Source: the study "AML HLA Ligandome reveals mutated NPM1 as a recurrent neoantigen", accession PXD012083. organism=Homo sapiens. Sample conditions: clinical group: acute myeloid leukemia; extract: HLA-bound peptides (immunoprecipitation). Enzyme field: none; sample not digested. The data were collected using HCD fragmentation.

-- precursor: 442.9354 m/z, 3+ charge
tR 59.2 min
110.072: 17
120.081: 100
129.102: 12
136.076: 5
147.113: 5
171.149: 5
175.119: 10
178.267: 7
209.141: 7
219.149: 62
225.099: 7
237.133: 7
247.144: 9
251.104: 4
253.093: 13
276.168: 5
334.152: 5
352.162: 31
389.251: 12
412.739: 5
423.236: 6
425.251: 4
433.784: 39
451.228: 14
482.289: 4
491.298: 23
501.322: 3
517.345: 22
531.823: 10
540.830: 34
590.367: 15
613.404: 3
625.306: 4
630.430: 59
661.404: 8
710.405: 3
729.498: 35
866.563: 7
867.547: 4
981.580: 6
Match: FVVDHVIKITR (secure)
Chemical formula: C62H103N17O15 | Protein: Ubiquitin carboxyl-terminal hydrolase 48 (USP48, Q86UV5) | Location: 811-821 | Precursor neutral mass: 1325.784 Da | Stretches of unproven order: none
Peaks accounted for:
mz,ion
175.119,y_1
276.168,y_2
389.251,y_3
517.345,y_4
630.430,y_5
729.498,y_6
866.563,y_7
433.784,y_7 2+
981.580,y_8
491.298,y_8 2+
540.830,y_9 2+
590.367,y_10 2+
247.144,b_2
613.404,y_5-NH3
482.289,y_8-H2O 2+
531.823,y_9-H2O 2+
219.149,a_2
209.141,int. HV-CO
225.099,int. DH-CO
237.133,int. HV
253.093,int. DH
352.162,int. VDH
451.228,int. VVDH
110.072,imm H
120.081,imm F